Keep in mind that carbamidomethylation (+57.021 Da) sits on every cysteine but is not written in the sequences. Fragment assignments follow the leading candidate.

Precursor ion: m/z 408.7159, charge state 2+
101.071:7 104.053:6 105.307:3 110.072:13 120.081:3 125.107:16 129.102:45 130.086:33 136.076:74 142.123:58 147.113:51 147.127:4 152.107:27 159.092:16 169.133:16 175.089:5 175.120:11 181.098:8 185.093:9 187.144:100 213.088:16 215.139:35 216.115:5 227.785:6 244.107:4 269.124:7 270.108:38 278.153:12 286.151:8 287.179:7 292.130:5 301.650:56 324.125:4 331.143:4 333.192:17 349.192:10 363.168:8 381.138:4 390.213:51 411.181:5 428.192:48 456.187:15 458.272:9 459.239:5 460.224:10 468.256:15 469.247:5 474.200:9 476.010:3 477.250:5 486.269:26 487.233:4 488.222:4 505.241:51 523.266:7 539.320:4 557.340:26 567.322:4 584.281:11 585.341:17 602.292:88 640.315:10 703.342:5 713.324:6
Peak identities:
129.102,y1-H2O
130.086,y1-NH3
147.113,y1
159.092,imm W
185.093,int(PN[+0.9840]-CO)
187.144,a2
213.088,int(PN[+0.9840])
215.139,b2
216.115,int(GW-CO)
244.107,int(GW)
270.108,int(PN[+0.9840]G)
301.650,y5 2+
333.192,y2
390.213,y3
456.187,int(PN[+0.9840]GW)
487.233,y4-H2O
505.241,y4
602.292,y5
703.342,y6
Proposed peptide: LTPN[+0.9840]GWK, near certain, 99%
Modifications: deamidation on N4 | Elemental formula: C38H57N9O11 | Precursor mass error: -0.6 ppm | From protein: 2,4-dienoyl-CoA reductase [(3E)-enoyl-CoA-producing], mitochondrial (Decr1, Q9CQ62) | Protein positions: 156-162 | Neutral mass: 815.417 Da | Order not fixed by the main ion series: none

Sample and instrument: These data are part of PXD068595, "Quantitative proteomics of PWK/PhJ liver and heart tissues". The sample derives from Mus musculus. The sample: strain: PWK/PhJ; material: heart. The digest was prepared with trypsin. Spectra were recorded on Orbitrap Exploris 480 using HCD fragmentation.